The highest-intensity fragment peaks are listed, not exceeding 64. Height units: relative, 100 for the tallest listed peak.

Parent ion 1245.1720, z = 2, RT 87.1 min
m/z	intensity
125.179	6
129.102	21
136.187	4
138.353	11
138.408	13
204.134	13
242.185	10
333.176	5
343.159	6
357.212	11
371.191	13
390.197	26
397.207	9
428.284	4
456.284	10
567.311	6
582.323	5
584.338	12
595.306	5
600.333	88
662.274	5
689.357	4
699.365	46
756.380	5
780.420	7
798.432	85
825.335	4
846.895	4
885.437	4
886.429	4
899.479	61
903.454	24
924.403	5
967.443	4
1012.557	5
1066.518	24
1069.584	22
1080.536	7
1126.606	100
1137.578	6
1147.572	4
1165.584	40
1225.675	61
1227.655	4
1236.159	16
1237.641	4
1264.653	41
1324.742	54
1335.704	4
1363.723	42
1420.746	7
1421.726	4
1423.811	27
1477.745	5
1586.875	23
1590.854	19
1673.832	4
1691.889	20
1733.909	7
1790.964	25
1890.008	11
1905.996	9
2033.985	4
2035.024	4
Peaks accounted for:
1126.606	y12
600.333	y6
798.432	y8
899.479	y9
1225.675	y13
1324.742	y14
699.365	b6
1363.723	b12
1264.653	b11
1165.584	b10
1423.811	y15
390.197	y4
1790.964	y18
1066.518	b9
903.454	b8
1586.875	y16
1069.584	y11
129.102	y1-H2O
1691.889	b16
1590.854	b15
1236.159	p-H2O++
204.134	y2
584.338	b5
1890.008	b18
357.212	b3
242.185	b2
456.284	b4
1905.996	y19
397.207	internal TPTP
780.420	y8-H2O
1420.746	b13
343.159	internal DVQ
567.311	b5-NH3
333.176	y3
1012.557	y10
595.306	internal PTPLGE
582.323	y6-H2O
756.380	b7
886.429	b8-NH3
885.437	b8-H2O
1147.572	b10-H2O
428.284	a4
Proposed peptide: LKDVQDGFYVVVGGITPTPLGEGK (almost certain)
Theoretical neutral mass: 2488.3213 Da | Precursor error: +3.3 ppm | Intensity explained: 89% | Backbone bonds with an ion: 19 of 23 | Measured neutral mass: 2488.329 Da | Order not fixed by the main ion series: L1-K2, P17-T18, P19-L20, G23-K24

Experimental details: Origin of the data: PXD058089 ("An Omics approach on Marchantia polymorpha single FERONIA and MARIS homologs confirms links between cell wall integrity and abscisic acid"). The sample was prepared from Marchantia polymorpha. Conditions of this sample: run type: fraction series; material: thallus with rhizoids; pooled conditions: Tak-1, Tak-2, Mpfer-1, Mpmri-1; extract: strong cation exchange fractionation; fraction: SCX fraction 8. The proteins had been digested by trypsin. These are HCD spectra acquired on Q Exactive Plus.